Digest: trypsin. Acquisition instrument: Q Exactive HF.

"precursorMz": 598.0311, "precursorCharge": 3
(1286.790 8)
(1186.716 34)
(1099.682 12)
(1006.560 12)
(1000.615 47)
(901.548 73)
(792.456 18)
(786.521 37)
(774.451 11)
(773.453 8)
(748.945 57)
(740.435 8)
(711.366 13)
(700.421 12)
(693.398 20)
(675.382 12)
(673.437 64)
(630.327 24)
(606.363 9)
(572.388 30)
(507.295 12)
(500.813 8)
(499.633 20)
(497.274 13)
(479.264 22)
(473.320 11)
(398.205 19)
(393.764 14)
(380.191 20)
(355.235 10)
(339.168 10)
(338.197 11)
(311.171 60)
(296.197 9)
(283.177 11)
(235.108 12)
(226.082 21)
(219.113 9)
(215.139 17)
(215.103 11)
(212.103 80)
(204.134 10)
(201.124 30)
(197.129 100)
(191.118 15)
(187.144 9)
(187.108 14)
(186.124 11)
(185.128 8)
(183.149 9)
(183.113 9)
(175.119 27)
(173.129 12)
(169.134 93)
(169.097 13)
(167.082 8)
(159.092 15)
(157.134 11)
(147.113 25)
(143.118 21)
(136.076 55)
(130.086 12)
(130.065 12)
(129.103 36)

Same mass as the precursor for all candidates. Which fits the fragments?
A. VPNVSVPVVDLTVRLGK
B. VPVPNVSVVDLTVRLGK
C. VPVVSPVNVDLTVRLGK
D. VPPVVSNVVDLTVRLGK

Answer: B

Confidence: 95%
Fragment assignments: 197.129 = b2, 169.134 = a2, 212.103 = int. PN, 901.548 = y8, 673.437 = y6, 311.171 = int. VPN, 748.945 = y14(2+), 1000.615 = y9, 786.521 = y7, 129.103 = y1-H2O, 1186.716 = y11, 572.388 = y5, 201.124 = int. TV, 147.113 = y1, 693.398 = b7, 499.633 = y14(3+), 398.205 = int. PNVS, 792.456 = b8, 215.139 = int. LT, 393.764 = y7(2+), 187.108 = y2-NH3, 497.274 = int. PNVSV, 1006.560 = b10, 1099.682 = y10, 130.086 = y1-NH3, 173.129 = int. TV-CO, 675.382 = b7-H2O, 700.421 = y13(2+), 507.295 = b5, 186.124 = y2-H2O, 473.320 = y4, 215.103 = int. VD, 774.451 = b8-H2O, 204.134 = y2, 187.144 = int. LT-CO, 183.113 = int. TV-H2O, 296.197 = b3, 606.363 = b6, 500.813 = y9(2+), 740.435 = y14-NH3(2+)